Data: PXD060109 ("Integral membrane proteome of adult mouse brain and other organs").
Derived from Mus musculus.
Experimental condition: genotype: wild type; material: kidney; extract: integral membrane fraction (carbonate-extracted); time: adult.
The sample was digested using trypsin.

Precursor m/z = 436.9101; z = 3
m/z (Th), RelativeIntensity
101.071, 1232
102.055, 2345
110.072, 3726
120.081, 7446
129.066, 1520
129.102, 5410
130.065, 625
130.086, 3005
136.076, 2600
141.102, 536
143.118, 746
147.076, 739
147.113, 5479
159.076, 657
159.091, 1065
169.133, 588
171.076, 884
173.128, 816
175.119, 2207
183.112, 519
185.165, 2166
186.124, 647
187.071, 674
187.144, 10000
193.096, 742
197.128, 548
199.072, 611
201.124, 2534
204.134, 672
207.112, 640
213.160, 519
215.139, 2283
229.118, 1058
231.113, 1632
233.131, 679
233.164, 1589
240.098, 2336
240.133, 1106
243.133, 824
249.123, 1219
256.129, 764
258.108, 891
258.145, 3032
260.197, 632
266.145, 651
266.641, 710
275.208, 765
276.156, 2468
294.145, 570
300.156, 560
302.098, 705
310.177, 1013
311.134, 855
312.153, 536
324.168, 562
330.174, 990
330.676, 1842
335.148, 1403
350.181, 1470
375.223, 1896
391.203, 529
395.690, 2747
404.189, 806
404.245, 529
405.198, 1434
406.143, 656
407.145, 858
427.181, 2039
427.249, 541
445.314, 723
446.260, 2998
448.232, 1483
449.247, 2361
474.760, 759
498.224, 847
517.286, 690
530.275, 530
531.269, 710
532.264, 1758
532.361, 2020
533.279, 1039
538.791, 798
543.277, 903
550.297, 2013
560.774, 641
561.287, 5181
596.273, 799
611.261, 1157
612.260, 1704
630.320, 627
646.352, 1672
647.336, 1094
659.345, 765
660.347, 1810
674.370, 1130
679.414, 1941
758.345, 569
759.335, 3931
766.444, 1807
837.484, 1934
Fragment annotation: y1 +K (147.113), y2 +L (260.197), y3 +K[Carbamidomethyl] (445.314), y5 +FS (679.414), y6 +S (766.444), y7 +A (837.484), b2 +TI (215.139), b5 +EQA (543.277), y1-H2O (129.102), y1-NH3 (130.086), y8-NH3^2 (474.760), y9-H2O^2 (538.791), b2-H2O (197.128), a2 (187.144), imm Q (101.071), imm E (102.055), imm F (120.081)
Candidate peptides:
#1 TIEQASFSK[Carbamidomethyl]LK | 90%
Molecular formula: C58H97N15O19
Calculated mass: 1307.7085 Da
Bond coverage: 7 of 10
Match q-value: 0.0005
Taxon: Mus musculus
Neutral mass: 1307.708 Da